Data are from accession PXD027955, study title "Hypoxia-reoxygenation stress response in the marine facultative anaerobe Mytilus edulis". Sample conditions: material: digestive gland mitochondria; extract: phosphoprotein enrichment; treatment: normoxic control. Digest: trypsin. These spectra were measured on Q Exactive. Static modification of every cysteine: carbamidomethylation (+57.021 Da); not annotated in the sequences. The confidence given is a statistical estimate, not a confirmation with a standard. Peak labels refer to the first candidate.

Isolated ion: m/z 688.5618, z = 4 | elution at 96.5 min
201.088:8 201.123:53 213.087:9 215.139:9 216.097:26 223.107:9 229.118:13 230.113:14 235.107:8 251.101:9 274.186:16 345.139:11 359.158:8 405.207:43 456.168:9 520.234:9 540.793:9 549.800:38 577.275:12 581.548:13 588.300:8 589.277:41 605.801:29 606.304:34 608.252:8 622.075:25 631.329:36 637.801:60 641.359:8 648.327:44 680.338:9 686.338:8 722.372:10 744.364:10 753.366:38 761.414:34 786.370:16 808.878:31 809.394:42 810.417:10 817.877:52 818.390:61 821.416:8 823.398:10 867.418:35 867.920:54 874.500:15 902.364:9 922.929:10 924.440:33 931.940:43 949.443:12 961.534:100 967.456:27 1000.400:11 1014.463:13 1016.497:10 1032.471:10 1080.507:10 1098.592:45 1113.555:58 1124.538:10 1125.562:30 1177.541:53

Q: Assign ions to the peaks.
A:
- 201.088: internal EA
- 201.123: internal SI
- 216.097: b_2
- 229.118: internal EV
- 230.113: internal TQ
- 345.139: b_3
- 405.207: y_3
- 520.234: y_4
- 540.793: y_9-H2O 2+
- 549.800: y_9 2+
- 631.329: y_10 2+
- 648.327: y_5
- 680.338: y_11-NH3 2+
- 744.364: y_12-H2O 2+
- 753.366: y_12 2+
- 761.414: y_6
- 808.878: y_13-H2O 2+
- 817.877: y_13 2+
- 867.418: y_14 2+
- 867.920: y_14 2+ isotope
- 874.500: y_7
- 922.929: y_15-H2O 2+
- 931.940: y_15 2+
- 961.534: y_8
- 967.456: y_16 2+
- 1098.592: y_9

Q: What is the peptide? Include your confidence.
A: NTEDTQEAEVEEDYHSIIKDTER
Conf.: 99%
Competing matches: n/a

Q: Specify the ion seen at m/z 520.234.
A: The identity of the m/z 520.234 peak is y_4: the last 4 residues (DTER), charge 1+.

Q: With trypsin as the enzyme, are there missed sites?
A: The number of missed sites is 1: after K19.

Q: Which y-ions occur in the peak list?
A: y3, y4, y5, y6, y7, y8, y9, y10, y12, y13, y14, y15 and y16.

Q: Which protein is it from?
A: TRAP1 (MEDL_12079, A0A8S3QNR0), residues 75 to 97.